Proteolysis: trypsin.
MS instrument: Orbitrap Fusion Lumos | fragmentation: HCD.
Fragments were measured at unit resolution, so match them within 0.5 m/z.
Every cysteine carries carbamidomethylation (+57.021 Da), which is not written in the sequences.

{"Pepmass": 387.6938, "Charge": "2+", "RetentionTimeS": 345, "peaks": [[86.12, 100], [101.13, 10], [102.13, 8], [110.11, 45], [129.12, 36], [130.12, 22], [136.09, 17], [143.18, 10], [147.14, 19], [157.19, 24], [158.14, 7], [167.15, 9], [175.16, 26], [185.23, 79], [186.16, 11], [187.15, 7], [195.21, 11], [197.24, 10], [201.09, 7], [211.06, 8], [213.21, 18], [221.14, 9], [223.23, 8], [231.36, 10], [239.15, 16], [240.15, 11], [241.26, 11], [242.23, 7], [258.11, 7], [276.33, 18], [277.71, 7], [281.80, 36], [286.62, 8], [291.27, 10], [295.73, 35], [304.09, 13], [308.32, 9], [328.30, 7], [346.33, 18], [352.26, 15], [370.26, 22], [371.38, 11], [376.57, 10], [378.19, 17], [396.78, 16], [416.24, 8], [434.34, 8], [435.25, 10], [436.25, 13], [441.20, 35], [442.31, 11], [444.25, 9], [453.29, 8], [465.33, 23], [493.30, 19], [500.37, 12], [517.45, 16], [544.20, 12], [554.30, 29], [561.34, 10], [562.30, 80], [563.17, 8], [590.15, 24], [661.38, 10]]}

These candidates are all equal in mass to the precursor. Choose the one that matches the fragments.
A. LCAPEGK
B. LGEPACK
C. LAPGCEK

(C)

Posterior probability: 99%
Peak assignments:
129.12	y1-H2O
147.14	y1
157.19	a2
167.15	b2-H2O
185.23	b2
258.11	y2-H2O
276.33	y2
295.73	y5++
436.25	y3
493.30	y4
590.15	y5
661.38	y6